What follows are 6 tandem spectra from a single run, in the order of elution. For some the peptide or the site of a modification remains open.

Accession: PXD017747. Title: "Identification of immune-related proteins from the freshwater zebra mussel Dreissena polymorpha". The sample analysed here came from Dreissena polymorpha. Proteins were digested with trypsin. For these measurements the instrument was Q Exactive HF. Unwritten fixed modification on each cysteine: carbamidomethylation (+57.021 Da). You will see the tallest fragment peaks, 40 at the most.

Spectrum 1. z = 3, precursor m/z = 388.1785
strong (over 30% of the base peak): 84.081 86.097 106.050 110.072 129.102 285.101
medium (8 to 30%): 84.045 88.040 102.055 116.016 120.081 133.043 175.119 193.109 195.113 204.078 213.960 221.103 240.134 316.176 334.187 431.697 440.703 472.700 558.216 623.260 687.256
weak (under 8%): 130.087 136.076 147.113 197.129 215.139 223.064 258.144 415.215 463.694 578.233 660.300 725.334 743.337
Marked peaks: 106.050 -> y1 +S, 285.101 -> b2 +HM(ox), 558.216 -> b4 +LC, 687.256 -> b5 +E, 472.700 -> b7^2 +KE, 88.040 -> y1-18, 221.103 -> b2-64, 334.187 -> b3-64, 623.260 -> b5-64, 463.694 -> b7-18^2, 240.134 -> EK-18 internal, 258.144 -> EK internal, 84.045 -> immonium E-18, 84.081 -> immonium K-17, 86.097 -> immonium L/I, 102.055 -> immonium E, 110.072 -> immonium H, 133.043 -> immonium C(cam)
Ranking:
1) HM(ox)LCEKEIS (0.98)
Modifications: oxidation on M2
Bond coverage: 5 of 8
Observed mass: 1161.514 Da

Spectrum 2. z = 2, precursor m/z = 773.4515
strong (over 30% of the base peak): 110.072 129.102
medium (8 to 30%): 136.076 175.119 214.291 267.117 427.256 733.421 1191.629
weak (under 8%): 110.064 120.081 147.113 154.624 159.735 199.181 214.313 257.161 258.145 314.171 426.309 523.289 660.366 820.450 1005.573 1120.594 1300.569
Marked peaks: 147.113 -> y1 +K, 523.289 -> y4 +TFQ, 733.421 -> y6 +PI, 820.450 -> y7 +S, 1005.573 -> y9 +GK, 1120.594 -> y10 +D, 1191.629 -> y11 +A, 660.366 -> y12^2 +K, 426.309 -> b4, 129.102 -> y1-18, 257.161 -> y2-18, 258.145 -> y2-17, 199.181 -> a2, 120.081 -> immonium F
Ranking:
1) LLKADGKSPITFQK (0.99)
Modifications: none
Bond coverage: 8 of 13
Observed mass: 1544.888 Da

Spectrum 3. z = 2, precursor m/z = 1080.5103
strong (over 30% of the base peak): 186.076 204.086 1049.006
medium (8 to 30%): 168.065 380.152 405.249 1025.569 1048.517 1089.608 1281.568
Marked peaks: 1089.608 -> y9, 405.249 -> b3 +YKL, 1281.568 -> b11, 1048.517 -> prec-64^2
Ranking:
1) YKLGSDCSCPILQM(ox)KESK (0.60)
Observed mass: 2159.006 Da

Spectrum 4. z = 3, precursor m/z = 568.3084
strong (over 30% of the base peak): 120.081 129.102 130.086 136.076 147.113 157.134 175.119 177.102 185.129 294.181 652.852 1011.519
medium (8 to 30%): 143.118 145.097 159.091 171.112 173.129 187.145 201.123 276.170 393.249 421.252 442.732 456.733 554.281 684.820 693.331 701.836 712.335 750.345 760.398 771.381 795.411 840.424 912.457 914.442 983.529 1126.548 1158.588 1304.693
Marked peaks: 147.113 -> y1 +K, 294.181 -> y2 +F, 393.249 -> y3 +V, 1304.693 -> y12, 652.852 -> y12^2, 795.411 -> y15^2 +AVD, 185.129 -> b2 +IA, 129.102 -> y1-18, 130.086 -> y1-17, 276.170 -> y2-18, 157.134 -> a2, 143.118 -> AV-28 internal, 171.112 -> AV internal, 120.081 -> immonium F
Ranking:
1) IAVDPSAGRDNTLVFK (0.90)
Modifications: none
Bond coverage: 6 of 15
Observed mass: 1701.903 Da

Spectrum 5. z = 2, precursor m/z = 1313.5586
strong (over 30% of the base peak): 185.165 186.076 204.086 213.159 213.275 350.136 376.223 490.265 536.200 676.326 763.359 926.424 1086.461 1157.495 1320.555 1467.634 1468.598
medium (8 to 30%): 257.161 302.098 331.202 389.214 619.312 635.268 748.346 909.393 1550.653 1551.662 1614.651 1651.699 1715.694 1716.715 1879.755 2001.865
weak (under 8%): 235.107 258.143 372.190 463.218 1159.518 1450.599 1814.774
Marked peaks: 389.214 -> y3 +NQK, 490.265 -> y4 +T, 676.326 -> y6 +GE, 763.359 -> y7 +S, 926.424 -> y8 +Y, 1086.461 -> y9 +C, 1157.495 -> y10 +A, 1320.555 -> y11 +Y, 1467.634 -> y12 +F, 1614.651 -> y13 +M(ox), 1715.694 -> y14 +T, 213.159 -> b2 +VI, 376.223 -> b3 +Y, 619.312 -> b6 +ADG, 748.346 -> b7 +E, 1159.518 -> b10 +YTM(ox), 257.161 -> y2-18, 258.143 -> y2-17, 372.190 -> y3-17, 909.393 -> y8-17, 1450.599 -> y12-17, 1550.653 -> y13-64, 1651.699 -> y14-64, 1814.774 -> y15-64, 185.165 -> a2, 235.107 -> YA internal, 302.098 -> DGE internal, 350.136 -> YAD internal, 463.218 -> IYAD internal, 1551.662 -> y13-64 isotope
Ranking:
1) VIYADGEYTM(ox)FYACYSGETNQK (0.99)
Modifications: oxidation on M10
Bond coverage: 15 of 21
Observed mass: 2625.103 Da

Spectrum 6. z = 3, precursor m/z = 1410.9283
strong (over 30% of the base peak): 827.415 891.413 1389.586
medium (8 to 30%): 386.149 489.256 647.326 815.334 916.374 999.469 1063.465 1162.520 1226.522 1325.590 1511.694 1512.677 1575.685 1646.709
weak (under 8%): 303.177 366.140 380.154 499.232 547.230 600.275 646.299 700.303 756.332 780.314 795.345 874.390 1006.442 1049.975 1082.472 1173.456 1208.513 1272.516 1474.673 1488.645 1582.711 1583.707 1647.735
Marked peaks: 303.177 -> y2 +QR, 489.256 -> y3 +W, 647.326 -> y5 +GT, 891.413 -> y7 +PM(ox), 1006.442 -> y8 +D, 1063.465 -> y9 +G, 1226.522 -> y10 +Y, 1389.586 -> y11 +Y, 1488.645 -> y12 +V, 1575.685 -> y13 +S, 1646.709 -> y14 +A, 795.345 -> b7, 827.415 -> y7-64, 874.390 -> y7-17, 999.469 -> y9-64, 1162.520 -> y10-64, 1208.513 -> y10-18, 1325.590 -> y11-64, 1511.694 -> y13-64, 386.149 -> PQC internal, 499.232 -> PQCL internal, 700.303 -> PQCLSN internal
Ranking:
1) GMSWAYVTPQCLSNDPTCPGGASM(ox)ASVYYGDPM(ox)GTWQR (0.85)
Modifications: oxidation on M24 and oxidation on M33
Bond coverage: 12 of 37
Observed mass: 4229.763 Da